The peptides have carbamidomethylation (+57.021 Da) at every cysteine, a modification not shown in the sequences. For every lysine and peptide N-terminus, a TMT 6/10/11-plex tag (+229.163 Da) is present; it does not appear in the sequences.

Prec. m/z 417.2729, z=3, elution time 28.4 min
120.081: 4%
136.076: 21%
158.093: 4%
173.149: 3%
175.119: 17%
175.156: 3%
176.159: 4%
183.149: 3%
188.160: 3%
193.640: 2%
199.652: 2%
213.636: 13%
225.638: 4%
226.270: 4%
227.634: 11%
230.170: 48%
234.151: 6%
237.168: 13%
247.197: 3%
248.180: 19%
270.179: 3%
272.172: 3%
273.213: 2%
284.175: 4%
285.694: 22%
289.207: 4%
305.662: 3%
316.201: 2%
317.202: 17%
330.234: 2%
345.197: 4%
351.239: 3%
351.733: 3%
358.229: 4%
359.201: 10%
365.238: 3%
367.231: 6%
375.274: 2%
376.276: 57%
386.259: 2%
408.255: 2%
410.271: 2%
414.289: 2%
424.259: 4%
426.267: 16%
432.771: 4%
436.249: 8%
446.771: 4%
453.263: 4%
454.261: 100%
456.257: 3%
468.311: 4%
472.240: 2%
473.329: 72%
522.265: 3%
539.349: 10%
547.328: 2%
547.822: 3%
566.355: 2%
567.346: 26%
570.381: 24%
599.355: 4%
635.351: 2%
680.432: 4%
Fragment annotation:
* 376.276 = y1 +K
* 473.329 = y2 +P
* 237.168 = y2++
* 570.381 = y3 +P
* 285.694 = y3++
* 317.202 = b1 +S
* 454.261 = b2 +H
* 227.634 = b2++
* 567.346 = b3 +I
* 284.175 = b3++
* 680.432 = b4 +L
* 436.249 = b2-H2O
* 289.207 = a1
* 426.267 = a2
* 539.349 = a3
* 230.170 = intact tag
Possible peptides: {"SHILPPK": "99%"}
Elemental formula: C53[13C]8H102N12[15N]2O13
Monoisotopic mass: 1248.7960 Da
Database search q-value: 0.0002
Precursor neutral mass: 1248.797 Da
Order taken from the database: none

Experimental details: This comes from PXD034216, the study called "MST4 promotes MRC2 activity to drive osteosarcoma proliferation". Species sampled: Homo sapiens. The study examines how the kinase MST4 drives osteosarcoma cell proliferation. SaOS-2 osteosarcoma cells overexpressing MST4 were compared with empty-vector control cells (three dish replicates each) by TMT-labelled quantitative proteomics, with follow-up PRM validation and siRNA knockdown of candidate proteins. The sample: strain: SaOS-2; material: osteosarcoma cells; tmt mix: MST4 overexpression and empty vector control, three replicates each. Protein digestion was performed with trypsin. These are HCD spectra acquired on Orbitrap Fusion.